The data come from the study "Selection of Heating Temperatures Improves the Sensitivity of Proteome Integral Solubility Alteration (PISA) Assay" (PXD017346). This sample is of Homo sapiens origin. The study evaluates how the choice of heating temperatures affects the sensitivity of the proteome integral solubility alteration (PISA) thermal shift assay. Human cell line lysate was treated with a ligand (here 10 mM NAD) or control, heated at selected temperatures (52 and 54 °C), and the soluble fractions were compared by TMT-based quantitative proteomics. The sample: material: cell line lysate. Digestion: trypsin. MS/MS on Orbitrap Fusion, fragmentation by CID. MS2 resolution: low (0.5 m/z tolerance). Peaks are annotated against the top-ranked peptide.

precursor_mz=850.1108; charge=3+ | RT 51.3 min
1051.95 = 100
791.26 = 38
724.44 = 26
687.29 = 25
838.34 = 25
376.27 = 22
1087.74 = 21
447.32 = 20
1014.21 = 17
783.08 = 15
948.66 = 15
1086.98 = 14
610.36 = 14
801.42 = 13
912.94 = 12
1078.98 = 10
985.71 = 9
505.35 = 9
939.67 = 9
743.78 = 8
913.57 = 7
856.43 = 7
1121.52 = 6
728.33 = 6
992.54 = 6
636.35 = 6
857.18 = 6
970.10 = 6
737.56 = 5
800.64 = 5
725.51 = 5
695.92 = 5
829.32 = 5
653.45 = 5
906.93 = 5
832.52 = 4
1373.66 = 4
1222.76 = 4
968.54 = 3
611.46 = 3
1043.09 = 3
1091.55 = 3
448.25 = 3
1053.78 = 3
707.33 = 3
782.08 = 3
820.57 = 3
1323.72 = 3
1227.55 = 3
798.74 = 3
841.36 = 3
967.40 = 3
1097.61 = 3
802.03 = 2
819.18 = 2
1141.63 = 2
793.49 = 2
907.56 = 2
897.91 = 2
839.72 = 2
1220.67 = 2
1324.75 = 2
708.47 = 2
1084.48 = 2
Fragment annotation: 376.27 y1; 447.32 y2; 448.25 y2 M+1; 610.36 y3; 611.46 y3 M+1; 724.44 y4; 725.51 y4 M+1; 728.33 b4; 791.26 b11++; 801.42 a5; 856.43 b12++; 912.94 b13++; 967.40 y14++; 968.54 y6; 970.10 b14++; 992.54 b6; 1051.95 b15++; 1086.98 b16++; 1097.61 y7; 1121.52 b7; 1222.76 b8; 1323.72 b9; 1324.75 b9 M+1
Candidates, best first: {"[TMT6plex]-AQWITYETTQEMLNYAK[TMT6plex]": "99%"}
Modifications: a TMT 6/10/11-plex tag on the N-terminus and a TMT 6/10/11-plex tag on K17
Error: +0.8 ppm
Share of listed intensity explained: 54%
Cleavages seen: 13 of 16
Taxon: Homo sapiens
Precursor neutral mass: 2547.311 Da
Order taken from the database: A1-W3, T5-Y6